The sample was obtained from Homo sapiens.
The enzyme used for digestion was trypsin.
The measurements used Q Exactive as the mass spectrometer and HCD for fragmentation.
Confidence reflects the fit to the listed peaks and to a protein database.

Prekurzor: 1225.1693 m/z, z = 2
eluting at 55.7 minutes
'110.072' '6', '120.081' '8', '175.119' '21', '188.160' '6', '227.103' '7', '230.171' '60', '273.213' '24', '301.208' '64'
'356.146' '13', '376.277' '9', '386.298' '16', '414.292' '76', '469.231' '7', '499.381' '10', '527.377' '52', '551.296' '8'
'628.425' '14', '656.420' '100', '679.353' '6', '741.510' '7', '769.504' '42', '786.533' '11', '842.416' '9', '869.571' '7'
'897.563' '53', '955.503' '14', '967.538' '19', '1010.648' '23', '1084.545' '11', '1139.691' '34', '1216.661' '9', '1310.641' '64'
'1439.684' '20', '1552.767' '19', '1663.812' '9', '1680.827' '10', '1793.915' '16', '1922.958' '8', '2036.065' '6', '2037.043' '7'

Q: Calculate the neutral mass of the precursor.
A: It is 2448.324 Da, since (m/z − 1.00728) × 2 gives that value.

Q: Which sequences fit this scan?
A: (+229.16)-ALLELQLEPEELYQTFQR
P(correct): 99%
Also possible: n/a

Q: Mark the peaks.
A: 120.081 -> immonium F, 175.119 -> y1, 227.103 -> EP internal, 230.171 -> whole tag, 273.213 -> a1, 301.208 -> b1, 356.146 -> EPE internal, 386.298 -> a2, 414.292 -> b2, 469.231 -> LEPE internal, 499.381 -> a3, 527.377 -> b3, 551.296 -> y4, 628.425 -> a4, 656.420 -> b4, 679.353 -> y5, 741.510 -> a5, 769.504 -> b5, 842.416 -> y6, 869.571 -> a6, 897.563 -> b6, 955.503 -> y7, 1010.648 -> b7, 1084.545 -> y8, 1139.691 -> b8, 1216.661 -> parent-NH3 2+, 1310.641 -> y10, 1439.684 -> y11, 1552.767 -> y12, 1663.812 -> y13-NH3, 1680.827 -> y13, 1793.915 -> y14, 1922.958 -> y15

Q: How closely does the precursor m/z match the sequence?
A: Error in ppm: +5.6 (calculated m/z 1225.1624).

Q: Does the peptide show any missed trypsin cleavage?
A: Missed cleavages: none.

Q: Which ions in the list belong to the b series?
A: b1, b2, b3, b4, b5, b6, b7 and b8.

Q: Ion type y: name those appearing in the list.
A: y1, y4, y5, y6, y7, y8, y10, y11, y12, y13, y14 and y15.